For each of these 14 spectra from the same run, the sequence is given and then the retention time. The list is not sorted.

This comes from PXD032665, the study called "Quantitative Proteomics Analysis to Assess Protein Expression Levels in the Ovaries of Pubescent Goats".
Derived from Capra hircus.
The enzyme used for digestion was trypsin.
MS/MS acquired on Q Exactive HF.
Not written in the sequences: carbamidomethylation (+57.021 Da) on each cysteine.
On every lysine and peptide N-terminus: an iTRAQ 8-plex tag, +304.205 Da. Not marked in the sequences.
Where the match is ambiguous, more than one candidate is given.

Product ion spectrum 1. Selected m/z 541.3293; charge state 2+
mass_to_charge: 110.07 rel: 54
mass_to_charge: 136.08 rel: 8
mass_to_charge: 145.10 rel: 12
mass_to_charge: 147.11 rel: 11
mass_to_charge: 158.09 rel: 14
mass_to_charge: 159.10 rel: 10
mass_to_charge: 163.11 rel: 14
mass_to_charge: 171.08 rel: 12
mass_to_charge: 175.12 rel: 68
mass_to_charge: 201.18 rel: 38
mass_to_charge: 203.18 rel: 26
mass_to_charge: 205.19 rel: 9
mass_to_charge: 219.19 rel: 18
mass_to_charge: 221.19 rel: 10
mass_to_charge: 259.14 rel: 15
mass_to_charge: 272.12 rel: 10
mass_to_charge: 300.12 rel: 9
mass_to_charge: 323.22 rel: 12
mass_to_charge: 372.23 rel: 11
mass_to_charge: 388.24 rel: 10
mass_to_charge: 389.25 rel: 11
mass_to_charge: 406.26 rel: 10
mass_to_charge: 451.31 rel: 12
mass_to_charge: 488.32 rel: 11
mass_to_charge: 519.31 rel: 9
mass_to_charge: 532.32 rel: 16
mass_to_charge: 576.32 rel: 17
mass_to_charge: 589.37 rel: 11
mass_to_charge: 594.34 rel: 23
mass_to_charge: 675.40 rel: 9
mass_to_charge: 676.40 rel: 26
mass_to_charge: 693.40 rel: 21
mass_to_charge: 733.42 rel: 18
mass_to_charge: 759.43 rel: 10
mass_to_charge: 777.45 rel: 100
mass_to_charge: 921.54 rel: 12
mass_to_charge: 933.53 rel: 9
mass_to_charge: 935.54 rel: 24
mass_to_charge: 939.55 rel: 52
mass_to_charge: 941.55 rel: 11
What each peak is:
175.12 y1
389.25 y3
488.32 y4
589.37 y5
676.40 y6
406.26 b1
594.34 b3
693.40 b4
158.09 y1-NH3
259.14 y2-NH3
372.23 y3-NH3
576.32 b3-H2O
675.40 b4-H2O
532.32 prec-H2O 2+
Peptide call: TSTVLTR
ID confidence: near certain
RT: 26.1 min

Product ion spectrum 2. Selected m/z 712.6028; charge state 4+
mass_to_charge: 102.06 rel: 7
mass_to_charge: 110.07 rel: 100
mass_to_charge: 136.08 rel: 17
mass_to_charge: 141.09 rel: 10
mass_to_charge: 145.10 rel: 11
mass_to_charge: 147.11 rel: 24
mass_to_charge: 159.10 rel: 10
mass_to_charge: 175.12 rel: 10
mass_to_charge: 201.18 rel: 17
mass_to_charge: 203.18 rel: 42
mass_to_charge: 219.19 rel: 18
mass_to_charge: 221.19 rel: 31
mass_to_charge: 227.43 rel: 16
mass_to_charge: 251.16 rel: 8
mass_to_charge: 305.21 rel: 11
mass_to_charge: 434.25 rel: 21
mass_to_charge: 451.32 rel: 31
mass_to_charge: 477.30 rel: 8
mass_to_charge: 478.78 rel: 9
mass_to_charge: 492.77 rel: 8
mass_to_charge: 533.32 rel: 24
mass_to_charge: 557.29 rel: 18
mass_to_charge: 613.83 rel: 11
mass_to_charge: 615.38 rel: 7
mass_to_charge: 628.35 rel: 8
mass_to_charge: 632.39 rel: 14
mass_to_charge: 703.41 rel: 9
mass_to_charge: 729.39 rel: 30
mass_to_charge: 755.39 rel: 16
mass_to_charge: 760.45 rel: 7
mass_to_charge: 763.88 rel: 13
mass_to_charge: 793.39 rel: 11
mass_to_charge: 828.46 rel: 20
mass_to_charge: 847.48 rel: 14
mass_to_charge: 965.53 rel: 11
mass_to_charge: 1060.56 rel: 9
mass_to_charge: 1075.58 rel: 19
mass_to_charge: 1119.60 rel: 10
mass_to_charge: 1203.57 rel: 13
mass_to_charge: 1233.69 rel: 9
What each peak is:
175.12 y1
793.39 y6
434.25 b1
533.32 b2
632.39 b3
760.45 b5
847.48 b6
492.77 b7 2+
557.29 b8 2+
613.83 b9 2+
763.88 b12 2+
729.39 y6-CH4SO
828.46 y7-CH4SO
755.39 b12-NH3 2+
102.06 imm. E
110.07 imm. H
136.08 imm. Y
305.21 whole tag
Peptide call: EVVAGSHELGQDYEHVTM[+15.9949]LQER
ID confidence: near certain
RT: 39.0 min

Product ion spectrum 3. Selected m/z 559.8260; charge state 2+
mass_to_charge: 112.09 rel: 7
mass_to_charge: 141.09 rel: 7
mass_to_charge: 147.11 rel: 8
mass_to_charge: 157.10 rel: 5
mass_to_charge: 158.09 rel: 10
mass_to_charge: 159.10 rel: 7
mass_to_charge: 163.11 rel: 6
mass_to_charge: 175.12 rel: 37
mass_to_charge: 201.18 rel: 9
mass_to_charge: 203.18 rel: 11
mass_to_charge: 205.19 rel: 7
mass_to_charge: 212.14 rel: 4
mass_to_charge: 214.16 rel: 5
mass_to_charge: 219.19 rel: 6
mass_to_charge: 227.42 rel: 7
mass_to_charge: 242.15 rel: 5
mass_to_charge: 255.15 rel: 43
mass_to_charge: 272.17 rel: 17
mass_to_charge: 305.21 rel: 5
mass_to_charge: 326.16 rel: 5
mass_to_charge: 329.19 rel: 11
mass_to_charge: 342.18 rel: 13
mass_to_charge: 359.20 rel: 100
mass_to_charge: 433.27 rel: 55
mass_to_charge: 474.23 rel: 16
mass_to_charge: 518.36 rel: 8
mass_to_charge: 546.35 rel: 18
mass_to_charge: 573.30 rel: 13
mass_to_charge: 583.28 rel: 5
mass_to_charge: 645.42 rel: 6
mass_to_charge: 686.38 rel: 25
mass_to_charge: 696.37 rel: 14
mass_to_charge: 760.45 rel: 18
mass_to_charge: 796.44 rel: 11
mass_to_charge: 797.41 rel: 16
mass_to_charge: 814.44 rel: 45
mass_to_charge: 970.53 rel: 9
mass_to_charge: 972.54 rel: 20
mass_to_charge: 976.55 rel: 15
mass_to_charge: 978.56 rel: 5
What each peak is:
175.12 y1
272.17 y2
359.20 y3
474.23 y4
573.30 y5
686.38 y6
433.27 b1
546.35 b2
645.42 b3
760.45 b4
158.09 y1-NH3
255.15 y2-NH3
342.18 y3-NH3
518.36 a2
112.09 imm. R-NH3
Peptide call: QIVDSPR
ID confidence: near certain
RT: 25.1 min

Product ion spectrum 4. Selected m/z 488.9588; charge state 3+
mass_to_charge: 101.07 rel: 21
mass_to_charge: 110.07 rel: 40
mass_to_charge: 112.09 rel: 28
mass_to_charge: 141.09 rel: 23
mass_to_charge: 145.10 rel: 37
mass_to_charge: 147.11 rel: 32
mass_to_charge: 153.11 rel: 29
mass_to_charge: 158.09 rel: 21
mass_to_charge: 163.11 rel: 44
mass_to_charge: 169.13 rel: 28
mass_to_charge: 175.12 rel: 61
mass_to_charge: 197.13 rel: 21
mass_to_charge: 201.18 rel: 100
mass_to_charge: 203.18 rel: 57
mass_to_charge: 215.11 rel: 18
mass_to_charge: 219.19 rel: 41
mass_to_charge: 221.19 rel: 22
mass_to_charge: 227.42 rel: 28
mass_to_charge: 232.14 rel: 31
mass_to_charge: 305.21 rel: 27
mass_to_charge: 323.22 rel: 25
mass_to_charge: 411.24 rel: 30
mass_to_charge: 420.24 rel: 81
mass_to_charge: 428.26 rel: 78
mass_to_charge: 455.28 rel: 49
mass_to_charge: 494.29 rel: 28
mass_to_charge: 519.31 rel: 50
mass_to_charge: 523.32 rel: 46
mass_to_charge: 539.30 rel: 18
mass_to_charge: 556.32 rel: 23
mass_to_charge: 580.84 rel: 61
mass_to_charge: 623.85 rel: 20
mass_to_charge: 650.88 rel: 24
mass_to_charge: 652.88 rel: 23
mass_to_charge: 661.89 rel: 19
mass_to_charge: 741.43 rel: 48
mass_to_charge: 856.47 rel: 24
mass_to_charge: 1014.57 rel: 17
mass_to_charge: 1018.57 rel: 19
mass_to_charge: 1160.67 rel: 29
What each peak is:
175.12 y1
232.14 y2
428.26 y4
556.32 y5
523.32 y7 2+
420.24 b1
455.28 b3 2+
519.31 b4 2+
158.09 y1-NH3
215.11 y2-NH3
411.24 y4-NH3
539.30 y5-NH3
101.07 imm. Q
112.09 imm. R-NH3
305.21 whole tag
Peptide call: DGKQPVGR
ID confidence: near certain
RT: 18.6 min

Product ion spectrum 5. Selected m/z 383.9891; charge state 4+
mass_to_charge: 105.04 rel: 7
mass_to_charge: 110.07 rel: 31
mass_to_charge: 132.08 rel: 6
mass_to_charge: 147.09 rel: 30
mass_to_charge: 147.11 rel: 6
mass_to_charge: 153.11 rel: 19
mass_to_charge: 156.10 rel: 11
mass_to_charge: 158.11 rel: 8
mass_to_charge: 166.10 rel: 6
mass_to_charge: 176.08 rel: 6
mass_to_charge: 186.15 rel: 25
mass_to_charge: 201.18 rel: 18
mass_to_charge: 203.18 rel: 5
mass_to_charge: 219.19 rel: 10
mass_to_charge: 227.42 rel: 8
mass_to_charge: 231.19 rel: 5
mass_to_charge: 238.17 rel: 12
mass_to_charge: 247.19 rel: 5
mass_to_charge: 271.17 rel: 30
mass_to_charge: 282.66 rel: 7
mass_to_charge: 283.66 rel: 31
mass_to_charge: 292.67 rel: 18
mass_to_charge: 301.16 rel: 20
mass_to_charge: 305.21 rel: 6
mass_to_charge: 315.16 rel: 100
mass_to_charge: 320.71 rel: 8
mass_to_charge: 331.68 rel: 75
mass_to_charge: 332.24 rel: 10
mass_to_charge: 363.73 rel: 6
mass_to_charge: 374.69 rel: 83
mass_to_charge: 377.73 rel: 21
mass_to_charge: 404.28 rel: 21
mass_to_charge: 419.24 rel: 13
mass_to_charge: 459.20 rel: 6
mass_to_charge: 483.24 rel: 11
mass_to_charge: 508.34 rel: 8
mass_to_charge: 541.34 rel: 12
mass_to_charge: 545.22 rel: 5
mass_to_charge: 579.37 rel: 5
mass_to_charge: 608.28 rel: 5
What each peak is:
508.34 y2
579.37 y3
404.28 b1
541.34 b2
271.17 b2 2+
320.71 b3 2+
377.73 b4 2+
419.24 b5-H2O 2+
315.16 internal VNT
110.07 imm. H
305.21 whole tag
Peptide call: VHVNTVAGK
ID confidence: near certain
RT: 26.1 min

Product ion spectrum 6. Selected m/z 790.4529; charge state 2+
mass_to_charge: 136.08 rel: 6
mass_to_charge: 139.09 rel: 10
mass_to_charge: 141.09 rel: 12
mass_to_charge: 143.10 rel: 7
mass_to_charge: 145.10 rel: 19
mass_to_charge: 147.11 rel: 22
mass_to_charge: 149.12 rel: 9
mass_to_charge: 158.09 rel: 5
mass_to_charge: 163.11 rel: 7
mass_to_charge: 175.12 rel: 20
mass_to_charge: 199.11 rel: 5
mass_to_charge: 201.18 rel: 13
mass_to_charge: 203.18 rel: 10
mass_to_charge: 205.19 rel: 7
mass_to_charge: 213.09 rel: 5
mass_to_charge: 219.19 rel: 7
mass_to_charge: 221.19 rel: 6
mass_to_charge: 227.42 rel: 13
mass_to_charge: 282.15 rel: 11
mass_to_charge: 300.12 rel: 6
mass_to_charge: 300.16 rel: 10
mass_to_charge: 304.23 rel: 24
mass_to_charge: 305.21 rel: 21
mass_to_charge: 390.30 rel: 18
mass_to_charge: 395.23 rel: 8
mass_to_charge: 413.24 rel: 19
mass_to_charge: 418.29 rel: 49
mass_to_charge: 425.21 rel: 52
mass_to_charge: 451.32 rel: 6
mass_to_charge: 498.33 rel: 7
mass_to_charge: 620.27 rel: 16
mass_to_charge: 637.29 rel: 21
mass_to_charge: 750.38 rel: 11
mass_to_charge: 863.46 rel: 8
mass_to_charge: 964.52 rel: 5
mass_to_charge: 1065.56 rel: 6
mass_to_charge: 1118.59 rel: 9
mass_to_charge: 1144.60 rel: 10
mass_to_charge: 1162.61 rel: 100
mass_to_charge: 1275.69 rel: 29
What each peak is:
175.12 y1
425.21 y3
637.29 y5
750.38 y6
863.46 y7
964.52 y8
1065.56 y9
1162.61 y10
418.29 b1
158.09 y1-NH3
620.27 y5-NH3
1144.60 y10-H2O
390.30 a1
199.11 internal PT
213.09 internal PD
282.15 internal PTT-H2O
300.12 internal PDS
300.16 internal PTT
413.24 internal PTTL
136.08 imm. Y
Peptide call: LPTTLLPDSYR
ID confidence: near certain
RT: 49.0 min

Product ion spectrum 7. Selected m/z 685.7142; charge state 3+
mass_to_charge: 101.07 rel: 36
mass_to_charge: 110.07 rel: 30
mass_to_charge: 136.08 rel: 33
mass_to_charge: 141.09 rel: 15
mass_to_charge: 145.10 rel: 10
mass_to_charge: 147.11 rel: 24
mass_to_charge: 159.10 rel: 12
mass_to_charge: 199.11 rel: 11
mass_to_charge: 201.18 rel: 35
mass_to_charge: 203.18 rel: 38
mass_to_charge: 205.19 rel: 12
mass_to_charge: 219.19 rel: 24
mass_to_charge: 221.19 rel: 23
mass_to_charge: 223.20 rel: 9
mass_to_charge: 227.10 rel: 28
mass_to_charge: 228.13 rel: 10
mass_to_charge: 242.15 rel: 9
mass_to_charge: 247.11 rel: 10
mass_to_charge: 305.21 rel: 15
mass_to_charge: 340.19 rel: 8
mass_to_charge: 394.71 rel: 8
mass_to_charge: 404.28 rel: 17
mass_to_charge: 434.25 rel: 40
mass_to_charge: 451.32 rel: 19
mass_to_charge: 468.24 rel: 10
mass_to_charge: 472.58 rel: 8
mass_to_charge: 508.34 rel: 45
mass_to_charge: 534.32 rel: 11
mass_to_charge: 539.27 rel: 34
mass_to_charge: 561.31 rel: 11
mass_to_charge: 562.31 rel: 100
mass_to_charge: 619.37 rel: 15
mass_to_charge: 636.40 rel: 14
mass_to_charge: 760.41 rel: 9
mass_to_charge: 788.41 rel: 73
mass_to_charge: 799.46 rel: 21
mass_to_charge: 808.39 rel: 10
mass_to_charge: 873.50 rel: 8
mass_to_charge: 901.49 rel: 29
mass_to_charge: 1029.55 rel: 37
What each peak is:
451.32 y1
508.34 y2
636.40 y3
799.46 y4
434.25 b1
562.31 b2
788.41 b4
901.49 b5
1029.55 b6
619.37 y3-NH3
534.32 a2
760.41 a4
873.50 a5
199.11 internal PE-CO
227.10 internal PE
228.13 internal QV
242.15 internal LQ
340.19 internal PEL
468.24 internal QPEL
101.07 imm. Q
136.08 imm. Y
305.21 whole tag
Peptide call: EQPELQVQYQGK
ID confidence: near certain
RT: 34.1 min

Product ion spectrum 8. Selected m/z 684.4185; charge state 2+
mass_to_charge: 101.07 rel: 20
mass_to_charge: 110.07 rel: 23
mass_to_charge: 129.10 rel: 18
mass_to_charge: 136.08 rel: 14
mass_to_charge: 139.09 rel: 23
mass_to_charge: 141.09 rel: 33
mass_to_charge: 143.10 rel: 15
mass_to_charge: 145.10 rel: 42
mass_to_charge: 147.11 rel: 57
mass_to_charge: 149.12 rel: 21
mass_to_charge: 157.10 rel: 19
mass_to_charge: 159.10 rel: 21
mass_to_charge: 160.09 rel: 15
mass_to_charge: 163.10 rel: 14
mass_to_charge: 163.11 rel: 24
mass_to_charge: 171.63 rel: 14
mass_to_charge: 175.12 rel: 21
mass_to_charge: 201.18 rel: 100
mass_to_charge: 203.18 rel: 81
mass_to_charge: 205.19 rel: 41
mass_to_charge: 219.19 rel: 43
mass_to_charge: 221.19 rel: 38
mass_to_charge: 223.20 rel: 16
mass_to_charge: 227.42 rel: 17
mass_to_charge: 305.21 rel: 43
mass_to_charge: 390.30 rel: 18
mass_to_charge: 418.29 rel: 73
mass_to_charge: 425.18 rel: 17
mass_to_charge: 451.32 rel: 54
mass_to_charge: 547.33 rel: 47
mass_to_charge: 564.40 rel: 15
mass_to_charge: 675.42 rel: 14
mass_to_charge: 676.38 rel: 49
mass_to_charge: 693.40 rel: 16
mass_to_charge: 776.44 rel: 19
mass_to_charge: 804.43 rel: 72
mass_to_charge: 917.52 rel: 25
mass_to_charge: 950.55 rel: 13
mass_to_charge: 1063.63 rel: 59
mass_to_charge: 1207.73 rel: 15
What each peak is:
451.32 y1
564.40 y2
950.55 y6
418.29 b1
547.33 b2
676.38 b3
804.43 b5
917.52 b6
390.30 a1
776.44 a5
675.42 prec-H2O 2+
305.21 whole tag
Peptide call: LEEAGIK
ID confidence: very likely
RT: 34.1 min

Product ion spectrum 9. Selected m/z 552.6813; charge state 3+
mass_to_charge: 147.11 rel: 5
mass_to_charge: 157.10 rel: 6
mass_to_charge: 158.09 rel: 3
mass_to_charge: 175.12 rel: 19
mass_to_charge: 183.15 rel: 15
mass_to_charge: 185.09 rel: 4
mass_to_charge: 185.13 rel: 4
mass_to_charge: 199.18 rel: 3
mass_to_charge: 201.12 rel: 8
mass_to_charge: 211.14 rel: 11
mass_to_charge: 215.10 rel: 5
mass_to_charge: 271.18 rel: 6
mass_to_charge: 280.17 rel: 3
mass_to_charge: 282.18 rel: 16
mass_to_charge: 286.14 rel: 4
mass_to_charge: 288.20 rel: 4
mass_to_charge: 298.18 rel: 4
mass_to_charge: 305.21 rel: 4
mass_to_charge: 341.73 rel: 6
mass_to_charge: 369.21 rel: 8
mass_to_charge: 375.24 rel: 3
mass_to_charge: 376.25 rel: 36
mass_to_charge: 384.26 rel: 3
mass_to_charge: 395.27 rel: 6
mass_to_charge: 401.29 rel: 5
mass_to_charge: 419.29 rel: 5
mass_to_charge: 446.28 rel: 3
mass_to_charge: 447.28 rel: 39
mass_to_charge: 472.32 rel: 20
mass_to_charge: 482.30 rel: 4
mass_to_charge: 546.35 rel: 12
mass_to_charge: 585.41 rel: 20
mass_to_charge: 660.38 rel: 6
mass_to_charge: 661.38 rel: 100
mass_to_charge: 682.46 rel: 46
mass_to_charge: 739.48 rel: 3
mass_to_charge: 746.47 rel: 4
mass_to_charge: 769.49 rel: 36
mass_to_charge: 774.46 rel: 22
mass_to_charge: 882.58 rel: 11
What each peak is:
175.12 y1
288.20 y2
401.29 y3
472.32 y4
585.41 y5
682.46 y6
341.73 y6 2+
769.49 y7
882.58 y8
376.25 b1
447.28 b2
546.35 b3
661.38 b4
774.46 b5
158.09 y1-NH3
271.18 y2-NH3
384.26 y3-NH3
419.29 a2
746.47 a5
157.10 internal SP-CO
183.15 internal PL-CO
185.09 internal SP
185.13 internal LA
201.12 internal LS
211.14 internal PL
215.10 internal VD
282.18 internal PLA
286.14 internal AVD
298.18 internal LSP
369.21 internal SPLA
395.27 internal PLAL
Peptide call: AAVDLLSPLALLR
ID confidence: near certain
RT: 59.9 min

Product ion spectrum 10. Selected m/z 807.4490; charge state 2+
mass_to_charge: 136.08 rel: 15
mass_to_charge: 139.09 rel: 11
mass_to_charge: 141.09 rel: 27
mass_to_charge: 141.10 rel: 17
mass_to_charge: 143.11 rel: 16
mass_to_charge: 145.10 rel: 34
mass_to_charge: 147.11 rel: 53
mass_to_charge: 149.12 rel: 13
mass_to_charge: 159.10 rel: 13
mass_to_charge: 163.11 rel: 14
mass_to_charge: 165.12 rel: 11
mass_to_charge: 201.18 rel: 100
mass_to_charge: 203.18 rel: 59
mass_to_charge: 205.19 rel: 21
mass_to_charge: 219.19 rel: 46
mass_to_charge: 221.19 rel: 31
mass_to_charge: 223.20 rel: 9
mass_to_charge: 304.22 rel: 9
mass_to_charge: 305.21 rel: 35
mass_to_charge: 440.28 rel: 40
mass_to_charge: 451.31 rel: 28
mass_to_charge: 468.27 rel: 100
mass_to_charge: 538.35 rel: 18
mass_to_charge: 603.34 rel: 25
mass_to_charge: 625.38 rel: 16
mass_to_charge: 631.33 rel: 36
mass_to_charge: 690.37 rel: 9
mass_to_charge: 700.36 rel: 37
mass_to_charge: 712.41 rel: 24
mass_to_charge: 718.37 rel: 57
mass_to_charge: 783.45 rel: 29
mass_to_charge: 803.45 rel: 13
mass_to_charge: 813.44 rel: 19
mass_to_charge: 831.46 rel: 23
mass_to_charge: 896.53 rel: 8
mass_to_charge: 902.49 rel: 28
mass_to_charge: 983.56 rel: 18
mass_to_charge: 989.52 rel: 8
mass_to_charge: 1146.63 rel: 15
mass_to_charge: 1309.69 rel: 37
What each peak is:
451.31 y1
538.35 y2
625.38 y3
712.41 y4
783.45 y5
896.53 y6
983.56 y7
1146.63 y8
468.27 b1
631.33 b2
718.37 b3
831.46 b4
902.49 b5
989.52 b6
700.36 b3-H2O
813.44 b4-H2O
440.28 a1
603.34 a2
690.37 a3
803.45 a4
136.08 imm. Y
305.21 whole tag
Peptide call: YYSIASSSK
ID confidence: near certain
RT: 34.0 min

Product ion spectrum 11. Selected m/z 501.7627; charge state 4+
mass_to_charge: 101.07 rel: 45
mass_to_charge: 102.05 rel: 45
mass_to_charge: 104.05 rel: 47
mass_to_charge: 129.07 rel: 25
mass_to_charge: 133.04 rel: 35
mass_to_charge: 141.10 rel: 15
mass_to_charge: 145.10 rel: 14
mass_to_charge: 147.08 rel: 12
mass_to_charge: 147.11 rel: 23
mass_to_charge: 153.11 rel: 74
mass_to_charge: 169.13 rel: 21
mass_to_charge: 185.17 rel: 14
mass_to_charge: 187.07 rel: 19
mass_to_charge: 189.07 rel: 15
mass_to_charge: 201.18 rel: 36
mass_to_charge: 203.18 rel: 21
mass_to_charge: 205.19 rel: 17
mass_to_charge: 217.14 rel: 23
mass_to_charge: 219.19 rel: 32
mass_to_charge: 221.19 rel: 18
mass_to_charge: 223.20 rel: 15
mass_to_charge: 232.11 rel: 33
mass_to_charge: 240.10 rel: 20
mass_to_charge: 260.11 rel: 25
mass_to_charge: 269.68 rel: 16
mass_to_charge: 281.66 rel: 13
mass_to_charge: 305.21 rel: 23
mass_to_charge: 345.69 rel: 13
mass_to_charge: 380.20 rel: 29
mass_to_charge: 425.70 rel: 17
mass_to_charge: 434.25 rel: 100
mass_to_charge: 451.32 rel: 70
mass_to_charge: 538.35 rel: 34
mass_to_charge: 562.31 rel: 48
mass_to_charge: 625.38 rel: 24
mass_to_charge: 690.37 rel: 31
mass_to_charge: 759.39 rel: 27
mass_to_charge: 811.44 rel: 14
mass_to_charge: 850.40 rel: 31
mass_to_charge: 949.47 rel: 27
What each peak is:
451.32 y1
538.35 y2
269.68 y2 2+
625.38 y3
811.44 y5
434.25 b1
562.31 b2
690.37 b3
850.40 b4
949.47 b5
101.07 imm. Q
102.05 imm. E
104.05 imm. M
133.04 imm. C(cam)
305.21 whole tag
Peptide call: EQQCVIMGESSK
ID confidence: near certain
RT: 31.2 min

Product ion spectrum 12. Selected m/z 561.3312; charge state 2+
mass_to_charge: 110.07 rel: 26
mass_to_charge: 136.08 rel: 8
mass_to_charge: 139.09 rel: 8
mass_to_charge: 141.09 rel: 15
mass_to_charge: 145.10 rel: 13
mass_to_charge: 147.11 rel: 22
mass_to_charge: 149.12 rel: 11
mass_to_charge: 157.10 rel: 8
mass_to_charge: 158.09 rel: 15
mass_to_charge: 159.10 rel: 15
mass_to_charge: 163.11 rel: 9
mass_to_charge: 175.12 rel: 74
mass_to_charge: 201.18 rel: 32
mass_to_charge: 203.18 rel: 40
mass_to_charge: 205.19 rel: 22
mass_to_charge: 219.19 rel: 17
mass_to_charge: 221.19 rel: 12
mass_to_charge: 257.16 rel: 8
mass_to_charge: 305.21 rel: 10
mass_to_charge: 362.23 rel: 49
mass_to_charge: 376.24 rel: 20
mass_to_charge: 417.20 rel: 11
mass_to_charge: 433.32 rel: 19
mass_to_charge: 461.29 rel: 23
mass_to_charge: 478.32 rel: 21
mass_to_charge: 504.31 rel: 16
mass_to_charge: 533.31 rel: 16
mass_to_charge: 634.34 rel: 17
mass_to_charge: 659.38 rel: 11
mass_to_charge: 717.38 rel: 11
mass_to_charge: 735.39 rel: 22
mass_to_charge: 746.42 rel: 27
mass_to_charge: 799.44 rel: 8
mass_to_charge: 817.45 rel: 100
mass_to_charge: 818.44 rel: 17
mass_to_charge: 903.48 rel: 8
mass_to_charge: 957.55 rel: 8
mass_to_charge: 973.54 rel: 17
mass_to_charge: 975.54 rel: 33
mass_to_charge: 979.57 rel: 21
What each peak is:
175.12 y1
659.38 y6
746.42 y7
376.24 b1
634.34 b4
735.39 b5
158.09 y1-NH3
257.16 y2-NH3
717.38 b5-H2O
Peptide call: ASGNTLVR
ID confidence: near certain
RT: 23.6 min

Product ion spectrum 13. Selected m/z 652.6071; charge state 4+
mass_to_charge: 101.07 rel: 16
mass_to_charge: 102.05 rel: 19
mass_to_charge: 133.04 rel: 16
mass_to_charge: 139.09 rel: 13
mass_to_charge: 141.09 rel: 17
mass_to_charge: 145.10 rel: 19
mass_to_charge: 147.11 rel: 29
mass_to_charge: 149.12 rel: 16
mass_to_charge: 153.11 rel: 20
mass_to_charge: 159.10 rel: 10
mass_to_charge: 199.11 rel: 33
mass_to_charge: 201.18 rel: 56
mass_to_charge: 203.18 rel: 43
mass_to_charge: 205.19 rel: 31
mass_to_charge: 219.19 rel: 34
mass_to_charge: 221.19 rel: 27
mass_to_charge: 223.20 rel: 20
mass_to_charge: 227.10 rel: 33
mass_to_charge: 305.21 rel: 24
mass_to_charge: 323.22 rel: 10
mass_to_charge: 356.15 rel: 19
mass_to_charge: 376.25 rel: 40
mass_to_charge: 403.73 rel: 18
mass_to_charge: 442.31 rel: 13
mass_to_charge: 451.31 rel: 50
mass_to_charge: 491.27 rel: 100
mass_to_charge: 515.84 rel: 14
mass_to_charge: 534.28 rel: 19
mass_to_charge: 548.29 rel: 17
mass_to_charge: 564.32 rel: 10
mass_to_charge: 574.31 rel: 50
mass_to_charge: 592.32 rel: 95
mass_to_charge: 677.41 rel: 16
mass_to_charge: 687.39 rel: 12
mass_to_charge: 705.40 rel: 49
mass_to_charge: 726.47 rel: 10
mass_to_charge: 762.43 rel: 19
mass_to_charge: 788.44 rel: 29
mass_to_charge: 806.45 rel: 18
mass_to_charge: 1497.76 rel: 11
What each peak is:
451.31 y1
442.31 y2 2+
515.84 y3 2+
788.44 y7 2+
376.25 b1
491.27 b2
592.32 b3
705.40 b4
806.45 b5
574.31 b3-H2O
687.39 b4-H2O
564.32 a3
677.41 a4
199.11 internal TP
227.10 internal PE
356.15 internal PEE
101.07 imm. Q
102.05 imm. E
133.04 imm. C(cam)
305.21 whole tag
Peptide call: ADTLTPEECQQFKK
ID confidence: near certain
RT: 33.2 min

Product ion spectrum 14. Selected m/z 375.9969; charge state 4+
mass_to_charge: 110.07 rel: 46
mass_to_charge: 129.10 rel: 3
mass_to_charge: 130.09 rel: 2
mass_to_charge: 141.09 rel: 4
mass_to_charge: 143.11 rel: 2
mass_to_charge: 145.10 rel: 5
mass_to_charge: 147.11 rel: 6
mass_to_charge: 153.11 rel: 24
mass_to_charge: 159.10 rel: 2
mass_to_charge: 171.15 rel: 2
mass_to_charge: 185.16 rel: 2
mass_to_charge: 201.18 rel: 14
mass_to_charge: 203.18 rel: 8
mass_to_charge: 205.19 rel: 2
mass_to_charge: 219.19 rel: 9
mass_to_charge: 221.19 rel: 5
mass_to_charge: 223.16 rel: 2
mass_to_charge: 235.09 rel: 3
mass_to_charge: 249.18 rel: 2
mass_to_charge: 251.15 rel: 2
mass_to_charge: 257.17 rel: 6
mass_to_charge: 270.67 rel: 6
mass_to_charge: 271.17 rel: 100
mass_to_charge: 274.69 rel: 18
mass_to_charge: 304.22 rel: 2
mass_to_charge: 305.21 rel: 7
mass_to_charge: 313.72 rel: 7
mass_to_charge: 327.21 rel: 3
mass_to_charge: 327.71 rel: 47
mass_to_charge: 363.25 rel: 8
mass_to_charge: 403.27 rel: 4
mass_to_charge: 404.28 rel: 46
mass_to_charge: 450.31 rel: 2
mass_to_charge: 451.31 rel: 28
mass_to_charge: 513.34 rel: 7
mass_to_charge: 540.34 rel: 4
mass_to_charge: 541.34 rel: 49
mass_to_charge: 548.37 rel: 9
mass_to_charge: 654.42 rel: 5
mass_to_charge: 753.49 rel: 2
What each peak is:
451.31 y1
548.37 y2
274.69 y2 2+
404.28 b1
541.34 b2
271.17 b2 2+
654.42 b3
327.71 b3 2+
753.49 b4
513.34 a2
110.07 imm. H
305.21 whole tag
Peptide call: VHIVVTPK
ID confidence: near certain
RT: 34.0 min